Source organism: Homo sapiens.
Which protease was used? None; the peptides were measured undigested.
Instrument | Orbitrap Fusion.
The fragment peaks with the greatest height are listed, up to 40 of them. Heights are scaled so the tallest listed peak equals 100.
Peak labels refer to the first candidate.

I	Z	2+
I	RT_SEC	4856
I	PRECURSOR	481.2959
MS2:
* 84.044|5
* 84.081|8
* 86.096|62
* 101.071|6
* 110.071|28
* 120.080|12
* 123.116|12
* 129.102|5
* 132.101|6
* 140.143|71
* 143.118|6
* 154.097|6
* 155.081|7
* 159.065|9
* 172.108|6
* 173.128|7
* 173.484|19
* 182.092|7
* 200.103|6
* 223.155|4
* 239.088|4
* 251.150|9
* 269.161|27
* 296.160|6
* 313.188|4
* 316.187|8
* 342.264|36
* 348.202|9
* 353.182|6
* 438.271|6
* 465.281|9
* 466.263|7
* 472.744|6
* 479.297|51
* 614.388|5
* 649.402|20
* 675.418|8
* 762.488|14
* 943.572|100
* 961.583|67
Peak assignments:
132.101: y(1)
269.161: y(2)
479.297: y(4)
649.402: y(6)
762.488: y(7)
200.103: b(2)
313.188: b(3)
251.150: y(2)-H2O
182.092: b(2)-H2O
296.160: b(3)-NH3
353.182: b(4)-NH3
465.281: b(5)-H2O
466.263: b(5)-NH3
675.418: b(7)-H2O
101.071: a(1)
172.108: a(2)
961.583: prec
348.202: PLH internal
84.044: imm(Q-NH3)
86.096: imm(L/I)
110.071: imm(H)
Best candidate: QALGIPLHL
Probability: 0.99
Also possible: n/a
Chemical formula: C45H76N12O11; Monoisotopic mass: 960.5757 Da; Precursor error: +1.7 ppm; Bond coverage: 5 of 8; Protein match: Endoglin (ENG, P17813); Observed mass: 960.577 Da; Residues whose order the peaks leave open: Q1-A2, G4-I5, P6-L7